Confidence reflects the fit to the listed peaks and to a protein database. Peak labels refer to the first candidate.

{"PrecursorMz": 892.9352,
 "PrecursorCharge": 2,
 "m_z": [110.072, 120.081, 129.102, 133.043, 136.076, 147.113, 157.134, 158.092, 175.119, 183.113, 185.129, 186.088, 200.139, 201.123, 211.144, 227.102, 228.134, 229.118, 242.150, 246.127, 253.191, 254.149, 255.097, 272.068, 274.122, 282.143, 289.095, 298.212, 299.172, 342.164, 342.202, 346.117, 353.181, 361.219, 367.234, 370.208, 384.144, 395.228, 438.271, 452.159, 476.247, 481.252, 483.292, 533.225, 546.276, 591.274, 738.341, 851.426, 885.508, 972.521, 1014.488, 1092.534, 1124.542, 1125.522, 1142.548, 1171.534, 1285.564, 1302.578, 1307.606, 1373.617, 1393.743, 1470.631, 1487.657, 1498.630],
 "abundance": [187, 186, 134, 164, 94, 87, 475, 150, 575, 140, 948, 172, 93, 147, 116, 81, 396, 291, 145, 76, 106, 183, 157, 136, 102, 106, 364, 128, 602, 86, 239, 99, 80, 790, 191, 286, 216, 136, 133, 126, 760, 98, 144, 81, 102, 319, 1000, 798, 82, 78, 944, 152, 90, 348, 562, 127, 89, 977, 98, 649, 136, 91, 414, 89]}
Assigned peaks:
mz,ion
738.34,y6
1302.58,y10
185.13,b2
1014.49,y8
851.43,y7
361.22,y3
476.25,y4
1373.62,y11
299.17,int ALN
175.12,y1
1142.55,y9
157.13,a2
1487.66,y12
228.13,int LN
289.10,int C[Carbamidomethyl]Q
1125.52,y9-17
591.27,y5
370.21,int ALNA
120.08,immonium F
186.09,int NA
133.04,immonium C(cam)
158.09,y1-17
483.29,b5
395.23,b4-17
298.21,b3
452.16,int C[Carbamidomethyl]QY
346.12,int NAC[Carbamidomethyl]
136.08,immonium Y
200.14,int LN-28
1470.63,y12-17
1124.54,y9-18
Top candidate: LALNAC[Carbamidomethyl]QYIFDDSVR [99%]
Modifications: carbamidomethylation on C6
Error: -0.3 ppm
Explained intensity: 75%
Cleavages seen: 12 of 14
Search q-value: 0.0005
Observed mass: 1783.856 Da

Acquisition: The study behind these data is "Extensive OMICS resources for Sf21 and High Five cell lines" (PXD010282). Species in the dataset: Spodoptera frugiperda and Trichoplusia ni. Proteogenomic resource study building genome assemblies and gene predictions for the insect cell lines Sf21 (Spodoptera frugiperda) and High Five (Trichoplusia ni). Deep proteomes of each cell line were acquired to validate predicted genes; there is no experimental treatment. The sample: strain: Sf21; material: cells; extract: tryptic peptides, high pH reversed-phase prefractionated; method: MaxQuant Andromeda peak list, HCD FTMS. Enzyme used for proteolysis: trypsin. Fragment m/z values are singly charged equivalents where a charge could be assigned, and as recorded otherwise.